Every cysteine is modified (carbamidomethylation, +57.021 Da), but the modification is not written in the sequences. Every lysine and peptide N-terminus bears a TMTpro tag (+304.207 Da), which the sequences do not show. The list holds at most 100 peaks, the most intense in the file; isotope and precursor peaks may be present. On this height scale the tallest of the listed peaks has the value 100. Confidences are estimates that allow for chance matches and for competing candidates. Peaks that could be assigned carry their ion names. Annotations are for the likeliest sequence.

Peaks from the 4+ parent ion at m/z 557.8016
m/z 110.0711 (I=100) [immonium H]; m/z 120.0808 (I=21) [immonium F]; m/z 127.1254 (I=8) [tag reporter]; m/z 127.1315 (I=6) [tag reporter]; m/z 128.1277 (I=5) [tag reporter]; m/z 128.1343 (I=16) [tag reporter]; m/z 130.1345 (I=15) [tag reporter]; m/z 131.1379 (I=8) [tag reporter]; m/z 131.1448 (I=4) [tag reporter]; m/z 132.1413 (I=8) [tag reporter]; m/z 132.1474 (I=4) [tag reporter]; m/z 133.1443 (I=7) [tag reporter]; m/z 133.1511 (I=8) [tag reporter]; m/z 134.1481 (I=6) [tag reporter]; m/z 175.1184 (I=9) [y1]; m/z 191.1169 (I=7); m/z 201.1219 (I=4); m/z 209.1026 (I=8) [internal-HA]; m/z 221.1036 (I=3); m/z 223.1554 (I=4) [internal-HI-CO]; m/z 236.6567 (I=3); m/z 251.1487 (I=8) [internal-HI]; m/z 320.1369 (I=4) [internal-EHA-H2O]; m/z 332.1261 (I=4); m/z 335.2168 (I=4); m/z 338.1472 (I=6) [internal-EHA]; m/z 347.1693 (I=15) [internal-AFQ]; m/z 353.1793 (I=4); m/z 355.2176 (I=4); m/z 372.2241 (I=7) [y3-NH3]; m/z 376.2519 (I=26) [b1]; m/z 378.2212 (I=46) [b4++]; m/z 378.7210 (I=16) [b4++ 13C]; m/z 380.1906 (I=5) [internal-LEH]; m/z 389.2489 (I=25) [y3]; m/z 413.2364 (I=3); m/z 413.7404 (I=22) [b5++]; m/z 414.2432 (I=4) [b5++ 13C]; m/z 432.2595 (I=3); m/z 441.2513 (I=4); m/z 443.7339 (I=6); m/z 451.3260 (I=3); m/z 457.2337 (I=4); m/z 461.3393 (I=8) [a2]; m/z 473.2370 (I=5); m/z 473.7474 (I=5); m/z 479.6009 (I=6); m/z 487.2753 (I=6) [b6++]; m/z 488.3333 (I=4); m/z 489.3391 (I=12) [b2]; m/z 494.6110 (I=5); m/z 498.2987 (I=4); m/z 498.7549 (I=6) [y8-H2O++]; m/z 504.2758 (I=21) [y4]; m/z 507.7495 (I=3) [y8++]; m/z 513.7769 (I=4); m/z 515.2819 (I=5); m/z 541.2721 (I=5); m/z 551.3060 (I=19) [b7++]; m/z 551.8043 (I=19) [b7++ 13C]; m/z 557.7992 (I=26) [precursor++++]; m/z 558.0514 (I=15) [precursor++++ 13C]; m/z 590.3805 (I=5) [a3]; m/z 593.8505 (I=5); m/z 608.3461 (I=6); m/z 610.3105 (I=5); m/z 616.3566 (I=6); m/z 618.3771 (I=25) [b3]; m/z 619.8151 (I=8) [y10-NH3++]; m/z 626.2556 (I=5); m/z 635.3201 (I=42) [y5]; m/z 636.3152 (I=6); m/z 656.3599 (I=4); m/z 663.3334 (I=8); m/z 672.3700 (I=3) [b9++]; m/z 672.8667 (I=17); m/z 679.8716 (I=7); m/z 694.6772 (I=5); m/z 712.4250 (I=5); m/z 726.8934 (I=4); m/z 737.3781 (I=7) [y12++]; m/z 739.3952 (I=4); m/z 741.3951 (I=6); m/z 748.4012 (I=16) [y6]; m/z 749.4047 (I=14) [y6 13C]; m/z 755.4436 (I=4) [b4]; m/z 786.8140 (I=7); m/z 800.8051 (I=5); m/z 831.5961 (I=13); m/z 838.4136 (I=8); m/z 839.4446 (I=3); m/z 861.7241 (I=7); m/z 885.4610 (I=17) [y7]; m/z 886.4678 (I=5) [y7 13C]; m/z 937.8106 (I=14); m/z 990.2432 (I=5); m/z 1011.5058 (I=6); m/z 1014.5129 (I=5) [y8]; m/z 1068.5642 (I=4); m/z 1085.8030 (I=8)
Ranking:
- ALEHAFQLEHIMDLTR (very high)
Modifications: only the fixed ones; Elemental formula: C93[13C]7H159N25[15N]2O28S; Mass error: +1.3 ppm; Cleavages seen: 14 of 15; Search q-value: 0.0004; Protein's organism: Homo sapiens; Neutral mass: 2227.177 Da; Stretches of unproven order: L14-T15

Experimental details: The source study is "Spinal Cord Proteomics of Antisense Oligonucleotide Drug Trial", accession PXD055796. The sample was taken from Homo sapiens. Sample conditions: run type: fraction series; material: spinal cord tissue; extract: high-pH reversed-phase peptide fraction; fraction: 05. Proteins were proteolysed with trypsin. Mass spectrometer: Orbitrap Astral. Fragmentation method: HCD.